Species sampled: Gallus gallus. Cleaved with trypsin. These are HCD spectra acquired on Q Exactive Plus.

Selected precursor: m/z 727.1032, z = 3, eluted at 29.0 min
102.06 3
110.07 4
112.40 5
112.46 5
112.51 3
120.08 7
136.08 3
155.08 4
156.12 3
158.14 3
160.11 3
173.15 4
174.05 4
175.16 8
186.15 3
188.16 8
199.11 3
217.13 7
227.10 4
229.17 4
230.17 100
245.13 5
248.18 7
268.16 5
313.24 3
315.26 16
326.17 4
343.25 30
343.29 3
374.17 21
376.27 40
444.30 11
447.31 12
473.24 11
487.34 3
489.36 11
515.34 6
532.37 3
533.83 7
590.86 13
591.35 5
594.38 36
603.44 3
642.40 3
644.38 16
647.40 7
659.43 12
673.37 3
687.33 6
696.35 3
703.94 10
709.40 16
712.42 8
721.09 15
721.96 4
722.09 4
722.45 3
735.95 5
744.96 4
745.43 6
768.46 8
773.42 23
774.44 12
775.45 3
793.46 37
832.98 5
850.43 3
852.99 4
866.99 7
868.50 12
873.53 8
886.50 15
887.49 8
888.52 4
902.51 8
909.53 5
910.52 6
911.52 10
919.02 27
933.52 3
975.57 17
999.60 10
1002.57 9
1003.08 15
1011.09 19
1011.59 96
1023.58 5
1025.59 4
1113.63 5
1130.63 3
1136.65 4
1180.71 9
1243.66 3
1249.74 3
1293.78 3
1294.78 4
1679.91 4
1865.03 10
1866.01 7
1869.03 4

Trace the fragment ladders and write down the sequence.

The precursor sits at m/z 727.1032 with charge 3+, so the neutral mass is 2178.288 Da.

Here is the y series, read from the C-terminus and starting from water plus a proton (19.018):
y1 376.27: +357.25 = K(+229.16)
y2 447.31: +71.04 = A
y3 594.38: +147.07 = F
y4 709.40: +115.02 = D
y6 1180.71: +471.31 = a gap (could be K(+229.16) + N, in either order)
y7 1293.78: +113.07 = L/I
MH+ exceeds the last y ion by 885.52, corresponding to an unresolved gap

b ladder, read from the N-terminal end, beginning with a proton (1.007):
b1 343.25: +342.24 = L/I with the terminal +229.16
b2 444.30: +101.05 = T
b3 515.34: +71.04 = A
b4 644.38: +129.04 = E
b5 773.42: +129.04 = E
b6 886.50: +113.08 = L/I
b7 999.60: +113.10 = L/I
b8 1113.63: +114.03 = N

b 1113.63 plus y 709.40 differs from the neutral mass plus two protons by 357.27 = K(+229.16)

[TMT6plex]-LTAEELLNK[TMT6plex]DFAK[TMT6plex] matches; calculated mass 2178.287 Da. The masses do not tell L from I, so that choice is not read from the ladders.

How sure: very strong, 99%
Ions assigned:
102.06 → E immonium
120.08 → F immonium
230.17 → whole tag
315.26 → a1
343.25 → b1
376.27 → y1
444.30 → b2
447.31 → y2
487.34 → a3
515.34 → b3
533.83 → y5^2
590.86 → y6^2
594.38 → y3
644.38 → b4
647.40 → y7^2
703.94 → y8^2
709.40 → y4
721.09 → precursor-18^3
735.95 → b9^2
745.43 → a5
768.46 → y9^2
773.42 → b5
793.46 → b10^2
832.98 → y10^2
866.99 → b11^2
868.50 → y11^2
886.50 → b6
902.51 → b12^2
910.52 → y12-17^2
919.02 → y12^2
999.60 → b7
1113.63 → b8
1180.71 → y6
1293.78 → y7
1294.78 → y7 isotope